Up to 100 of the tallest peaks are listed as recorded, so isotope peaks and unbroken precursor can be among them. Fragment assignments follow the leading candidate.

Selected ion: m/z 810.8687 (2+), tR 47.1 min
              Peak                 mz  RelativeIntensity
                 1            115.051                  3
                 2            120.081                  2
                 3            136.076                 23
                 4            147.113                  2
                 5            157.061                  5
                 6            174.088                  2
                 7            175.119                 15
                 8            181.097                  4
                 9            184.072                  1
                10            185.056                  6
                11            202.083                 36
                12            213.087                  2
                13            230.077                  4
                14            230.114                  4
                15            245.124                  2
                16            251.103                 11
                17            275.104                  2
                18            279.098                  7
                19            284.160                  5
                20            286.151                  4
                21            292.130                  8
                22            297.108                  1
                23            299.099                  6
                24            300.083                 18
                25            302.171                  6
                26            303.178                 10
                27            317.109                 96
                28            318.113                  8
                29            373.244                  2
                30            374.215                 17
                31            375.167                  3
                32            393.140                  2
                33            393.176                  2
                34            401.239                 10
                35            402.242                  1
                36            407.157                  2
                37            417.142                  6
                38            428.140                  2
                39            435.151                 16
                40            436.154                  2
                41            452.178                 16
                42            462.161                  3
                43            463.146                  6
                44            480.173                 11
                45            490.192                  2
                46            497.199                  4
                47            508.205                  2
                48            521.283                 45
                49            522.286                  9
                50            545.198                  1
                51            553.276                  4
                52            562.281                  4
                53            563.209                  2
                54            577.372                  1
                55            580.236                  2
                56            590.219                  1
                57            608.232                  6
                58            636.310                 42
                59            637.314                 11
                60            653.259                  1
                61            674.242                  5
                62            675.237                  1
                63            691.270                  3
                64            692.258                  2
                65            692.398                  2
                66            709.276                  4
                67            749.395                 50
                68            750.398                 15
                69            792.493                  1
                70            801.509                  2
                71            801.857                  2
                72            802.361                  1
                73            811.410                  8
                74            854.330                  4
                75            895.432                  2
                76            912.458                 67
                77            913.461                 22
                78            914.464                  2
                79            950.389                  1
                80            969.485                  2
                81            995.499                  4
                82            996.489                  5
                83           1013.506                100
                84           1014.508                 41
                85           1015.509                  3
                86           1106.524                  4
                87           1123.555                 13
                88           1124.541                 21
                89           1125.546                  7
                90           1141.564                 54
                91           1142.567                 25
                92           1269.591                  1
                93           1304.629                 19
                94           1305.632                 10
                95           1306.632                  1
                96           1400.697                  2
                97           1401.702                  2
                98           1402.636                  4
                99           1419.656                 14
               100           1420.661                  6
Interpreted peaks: 175.119 y1 | 303.178 y2 | 374.215 y3 | 521.283 y4 | 636.310 y5 | 749.395 y6 | 912.458 y7 | 1013.506 y8 | 1141.564 y9 | 1304.629 y10 | 1419.656 y11 | 202.083 b2 | 317.109 b3 | 480.173 b4 | 608.232 b5 | 709.276 b6 | 286.151 y2-NH3 | 895.432 y7-NH3 | 995.499 y8-H2O | 1123.555 y9-H2O | 1124.541 y9-NH3 | 562.281 y9-H2O^2 | 1402.636 y11-NH3 | 184.072 b2-H2O | 185.056 b2-NH3 | 299.099 b3-H2O | 300.083 b3-NH3 | 462.161 b4-H2O | 463.146 b4-NH3 | 590.219 b5-H2O | 691.270 b6-H2O | 692.258 b6-NH3 | 854.330 b7-H2O | 174.088 a2 | 452.178 a4 | 580.236 a5 | 801.857 prec-H2O^2 | 230.077 ND internal | 230.114 QT internal | 251.103 DY-CO internal | 279.098 DY internal | 292.130 YQ internal | 375.167 YQT-H2O internal | 393.140 NDY internal | 393.176 YQT internal | 407.157 DYQ internal | 508.205 DYQT internal | 120.081 imm. F | 136.076 imm. Y | 318.113 b3 isotope | 522.286 y4 isotope | 637.314 y5 isotope | 750.398 y6 isotope | 802.361 prec-H2O^2 isotope | 913.461 y7 isotope | 914.464 y7 2nd isotope | 1014.508 y8 isotope | 1015.509 y8 2nd isotope | 1125.546 y9-NH3 isotope | 1142.567 y9 isotope | 1305.632 y10 isotope | 1306.632 y10 2nd isotope | 1420.661 y11 isotope
Ranked matches:
  SNDYQTYLDFAQR - 99%
Molecular formula: C71H101N19O25
Precursor mass error: +0.8 ppm
Share of listed intensity explained: 89%
Bond coverage: 11 of 12
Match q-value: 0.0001
Organism: Synechocystis sp.
Order taken from the database: S1-N2

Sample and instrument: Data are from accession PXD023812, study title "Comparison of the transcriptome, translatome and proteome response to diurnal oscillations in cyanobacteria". Taxon: Synechocystis sp. PCC 6803 substr. GT-I. Experimental condition: strain: PCC 6803 substrain GT-I; material: cells; medium: BG-11; setting: turbidostat photobioreactor, artificial day-night light regime, 7% CO2. The peptides result from digestion with trypsin. For these measurements the instrument was Q Exactive HF and fragmentation was done by HCD.